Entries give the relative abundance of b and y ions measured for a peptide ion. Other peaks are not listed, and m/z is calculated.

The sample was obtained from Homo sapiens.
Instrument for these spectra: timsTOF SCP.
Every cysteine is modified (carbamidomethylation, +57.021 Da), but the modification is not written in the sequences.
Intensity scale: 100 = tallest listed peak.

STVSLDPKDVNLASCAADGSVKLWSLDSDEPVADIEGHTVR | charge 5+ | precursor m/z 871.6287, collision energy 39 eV
274.187 <46%> y2
288.155 <60%> b3
375.187 <60%> b4
488.271 <34%> b5
499.257 <74%> y9 2+
512.294 <50%> y4
569.315 <61%> y5
578.796 <27%> b11 2+
597.317 <88%> y11 2+
603.298 <52%> b6
635.338 <83%> b12 2+
661.839 <79%> y12 2+
670.856 <100%> b13 2+
698.358 <86%> y6
700.351 <43%> b7
714.372 <49%> b14 2+
811.442 <47%> y7
820.382 <50%> y15 2+
829.906 <100%> b16 2+
865.425 <52%> b17 2+
876.924 <52%> y16 2+
920.440 <77%> y17 2+
926.469 <41%> y8
943.473 <32%> b9
997.506 <39%> y9
1042.542 <52%> b10
1096.575 <40%> y10
1156.584 <9%> b11
1193.627 <56%> y11

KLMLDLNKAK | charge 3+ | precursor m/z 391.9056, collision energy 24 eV
346.245 <100%> y3
373.227 <34%> b3
460.288 <23%> y4
486.311 <22%> b4
523.307 <86%> y9 2+
573.372 <79%> y5
601.338 <80%> b5
688.399 <42%> y6
932.523 <10%> y8

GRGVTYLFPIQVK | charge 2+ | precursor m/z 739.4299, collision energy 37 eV
246.181 <100%> y2
370.220 <61%> b4
374.240 <68%> y3
471.267 <61%> b5
487.324 <75%> y4
584.377 <62%> y5
634.331 <82%> b6
731.445 <60%> y6
747.415 <57%> b7
894.483 <82%> b8
991.536 <60%> b9
1007.592 <26%> y8
1104.620 <38%> b10

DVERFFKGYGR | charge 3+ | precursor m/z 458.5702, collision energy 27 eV
232.140 <30%> y2
290.664 <56%> y5 2+
324.161 <52%> b5 2+
364.198 <38%> y6 2+
395.204 <30%> y3
452.225 <62%> y4
500.246 <23%> b4
515.783 <47%> y8 2+
571.785 <55%> b9 2+
580.304 <100%> y9 2+
580.320 <35%> y5
600.296 <16%> b10 2+
629.838 <68%> y10 2+
647.315 <13%> b5
727.389 <55%> y6
794.383 <35%> b6
874.457 <13%> y7
922.478 <49%> b7

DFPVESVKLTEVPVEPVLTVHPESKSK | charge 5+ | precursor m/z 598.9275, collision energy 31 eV
338.187 <56%> y6 2+
449.272 <22%> y4
456.251 <100%> y8 2+
563.317 <44%> y10 2+
578.314 <43%> y5
612.851 <69%> y11 2+
661.377 <45%> y12 2+
675.298 <34%> b6
675.367 <27%> y6
721.382 <45%> b13 2+
812.426 <26%> y7
823.959 <48%> y15 2+
911.495 <58%> y8
1012.542 <30%> y9

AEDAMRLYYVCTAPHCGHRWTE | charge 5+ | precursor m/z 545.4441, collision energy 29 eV
316.114 <37%> b3
541.733 <100%> y8 2+
557.255 <28%> b9 2+
590.259 <40%> y9 2+
591.289 <13%> y4
625.778 <12%> y10 2+
676.302 <36%> y11 2+
756.317 <33%> y12 2+
785.369 <25%> y6
787.377 <26%> b7
887.383 <6%> y14 2+
945.400 <33%> y7
950.440 <28%> b8
1179.511 <25%> y9
1212.572 <8%> b10

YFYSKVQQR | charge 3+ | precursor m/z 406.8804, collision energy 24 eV
311.139 <27%> b2
329.703 <60%> y5 2+
373.219 <100%> y6 2+
431.236 <41%> y3
454.751 <93%> y7 2+
528.285 <62%> y8 2+
530.305 <67%> y4
658.399 <11%> y5
745.432 <74%> y6
908.495 <22%> y7

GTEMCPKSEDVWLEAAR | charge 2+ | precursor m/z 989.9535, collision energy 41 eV
246.156 <44%> y2
288.119 <25%> b3
419.159 <96%> b4
446.236 <30%> y4
559.320 <100%> y5
579.190 <84%> b5
745.399 <16%> y6
1175.569 <48%> y10
1234.508 <55%> b11

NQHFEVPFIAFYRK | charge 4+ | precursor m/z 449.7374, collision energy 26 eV
303.214 <59%> y2
380.168 <60%> b3
466.277 <27%> y3
472.771 <64%> y7 2+
527.236 <42%> b4
613.346 <73%> y4
656.279 <65%> b5
684.383 <100%> y5
755.347 <66%> b6
797.467 <52%> y6

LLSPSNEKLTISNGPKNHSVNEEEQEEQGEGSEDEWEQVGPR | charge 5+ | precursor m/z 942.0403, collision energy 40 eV
272.172 <67%> y2
329.193 <85%> y3
428.262 <100%> y4
556.320 <70%> y5
685.363 <90%> y6
776.422 <50%> b15 2+
871.442 <40%> y7
916.390 <11%> y16 2+
982.557 <52%> b9
1115.512 <43%> y9
1244.554 <11%> y10

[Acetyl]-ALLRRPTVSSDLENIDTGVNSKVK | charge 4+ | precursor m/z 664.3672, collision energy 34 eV
288.179 <55%> y5 2+
326.716 <25%> b5 2+
337.713 <49%> y6 2+
416.748 <50%> y8 2+
461.308 <77%> y4
496.324 <36%> b4
518.817 <32%> b9 2+
530.803 <65%> y10 2+
575.351 <40%> y5
619.846 <96%> b11 2+
652.425 <13%> b5
674.420 <28%> y6
676.388 <84%> b12 2+
708.888 <37%> y13 2+
731.441 <25%> y7
740.910 <75%> b13 2+
749.478 <42%> b6
797.931 <100%> b14 2+
809.918 <7%> y15 2+
832.489 <18%> y8
854.473 <40%> b15 2+
947.516 <37%> y9
962.510 <22%> b17 2+
991.021 <25%> b18 2+
1040.555 <23%> b19 2+
1060.600 <9%> y10

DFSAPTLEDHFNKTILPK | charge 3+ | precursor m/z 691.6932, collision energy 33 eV
244.166 <29%> y2
263.103 <100%> b2
350.135 <37%> b3
357.250 <78%> y3
421.172 <50%> b4
470.334 <34%> y4
549.327 <48%> y9 2+
571.381 <27%> y5
606.840 <51%> y10 2+
671.362 <11%> y11 2+
727.904 <38%> y12 2+
778.428 <31%> y13 2+
802.373 <27%> b14 2+
813.519 <36%> y7
826.954 <54%> y14 2+
862.473 <40%> y15 2+
905.989 <42%> y16 2+
960.588 <7%> y8
1097.647 <36%> y9
1212.674 <28%> y10

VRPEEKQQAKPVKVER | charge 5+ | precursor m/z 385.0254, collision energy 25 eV
304.162 <14%> y2
370.208 <87%> b6 2+
403.230 <77%> y3
482.272 <55%> b4
527.822 <56%> y9 2+
630.393 <100%> y5
727.446 <75%> y6
739.410 <12%> b6
867.468 <75%> b7
1066.564 <61%> b9

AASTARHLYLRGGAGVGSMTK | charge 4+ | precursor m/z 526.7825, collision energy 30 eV
248.160 <70%> y2
348.183 <27%> b7 2+
379.201 <50%> y3
466.233 <48%> y4
523.254 <24%> y5
542.799 <69%> b10 2+
558.299 <57%> b6
622.323 <42%> y6
648.840 <73%> y13 2+
649.360 <49%> b12 2+
679.344 <34%> y7
695.358 <45%> b7
705.382 <41%> y14 2+
741.900 <91%> b15 2+
750.381 <48%> y8
773.912 <44%> y15 2+
791.434 <37%> b16 2+
807.403 <50%> y9
808.442 <48%> b8
819.945 <79%> b17 2+
863.461 <100%> b18 2+
864.424 <9%> y10
887.481 <55%> y17 2+